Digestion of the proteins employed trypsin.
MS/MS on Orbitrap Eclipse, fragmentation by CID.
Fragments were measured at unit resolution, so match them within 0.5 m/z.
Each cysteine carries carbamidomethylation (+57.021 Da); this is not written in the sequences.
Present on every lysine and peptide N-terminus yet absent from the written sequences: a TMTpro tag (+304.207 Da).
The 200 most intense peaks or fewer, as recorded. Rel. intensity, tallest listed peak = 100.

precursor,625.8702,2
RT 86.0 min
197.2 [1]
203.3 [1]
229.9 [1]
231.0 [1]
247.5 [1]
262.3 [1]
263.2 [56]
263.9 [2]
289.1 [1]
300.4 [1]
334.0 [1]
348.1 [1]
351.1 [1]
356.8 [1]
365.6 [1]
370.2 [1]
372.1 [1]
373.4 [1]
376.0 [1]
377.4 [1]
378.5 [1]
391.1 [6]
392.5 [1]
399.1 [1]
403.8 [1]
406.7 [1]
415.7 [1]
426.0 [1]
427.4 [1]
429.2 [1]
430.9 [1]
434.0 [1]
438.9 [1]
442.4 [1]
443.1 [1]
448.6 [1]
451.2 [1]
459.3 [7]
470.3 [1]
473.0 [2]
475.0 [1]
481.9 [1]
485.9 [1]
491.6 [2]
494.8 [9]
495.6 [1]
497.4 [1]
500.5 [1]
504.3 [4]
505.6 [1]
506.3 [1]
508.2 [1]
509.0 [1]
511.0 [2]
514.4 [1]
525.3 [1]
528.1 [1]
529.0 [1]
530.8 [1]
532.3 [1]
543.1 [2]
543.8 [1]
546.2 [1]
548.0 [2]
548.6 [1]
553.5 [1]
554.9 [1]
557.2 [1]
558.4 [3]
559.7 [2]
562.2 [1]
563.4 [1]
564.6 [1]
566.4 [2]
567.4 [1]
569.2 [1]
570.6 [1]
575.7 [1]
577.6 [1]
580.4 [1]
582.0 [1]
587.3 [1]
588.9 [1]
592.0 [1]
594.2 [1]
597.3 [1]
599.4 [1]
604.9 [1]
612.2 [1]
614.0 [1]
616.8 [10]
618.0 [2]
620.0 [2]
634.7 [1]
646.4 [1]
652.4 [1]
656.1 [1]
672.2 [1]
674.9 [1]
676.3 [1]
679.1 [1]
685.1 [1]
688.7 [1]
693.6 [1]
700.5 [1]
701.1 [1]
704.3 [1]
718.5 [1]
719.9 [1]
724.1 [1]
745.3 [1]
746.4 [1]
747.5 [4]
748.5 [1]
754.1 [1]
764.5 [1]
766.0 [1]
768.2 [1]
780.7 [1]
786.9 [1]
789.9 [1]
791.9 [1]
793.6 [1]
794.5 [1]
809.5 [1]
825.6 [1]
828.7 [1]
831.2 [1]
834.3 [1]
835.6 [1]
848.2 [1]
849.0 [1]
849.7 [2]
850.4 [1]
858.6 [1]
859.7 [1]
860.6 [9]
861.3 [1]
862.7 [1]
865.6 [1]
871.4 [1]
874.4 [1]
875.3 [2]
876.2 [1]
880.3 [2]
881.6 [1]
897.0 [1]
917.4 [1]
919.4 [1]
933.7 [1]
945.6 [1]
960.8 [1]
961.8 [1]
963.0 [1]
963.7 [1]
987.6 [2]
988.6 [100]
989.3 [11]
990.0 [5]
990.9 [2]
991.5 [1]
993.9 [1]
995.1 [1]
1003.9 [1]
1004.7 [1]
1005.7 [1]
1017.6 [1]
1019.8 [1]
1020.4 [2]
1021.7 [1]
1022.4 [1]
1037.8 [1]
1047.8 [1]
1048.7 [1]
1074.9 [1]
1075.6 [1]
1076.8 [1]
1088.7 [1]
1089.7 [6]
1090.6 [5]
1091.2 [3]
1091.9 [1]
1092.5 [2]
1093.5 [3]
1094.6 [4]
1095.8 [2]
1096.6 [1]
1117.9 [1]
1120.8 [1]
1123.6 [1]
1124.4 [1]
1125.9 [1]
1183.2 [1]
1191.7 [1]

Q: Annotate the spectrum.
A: y(2) +PF = 263.2; y(4) +GA = 391.1; y(5) +I = 504.3; b(4) = 747.5; b(5) +I = 860.6; b(7) +GA = 988.6; parent-H2O²⁺ = 616.8; b(4) isotope = 748.5

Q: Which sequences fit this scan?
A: {"SLEIIGAPF": "good, 95%"}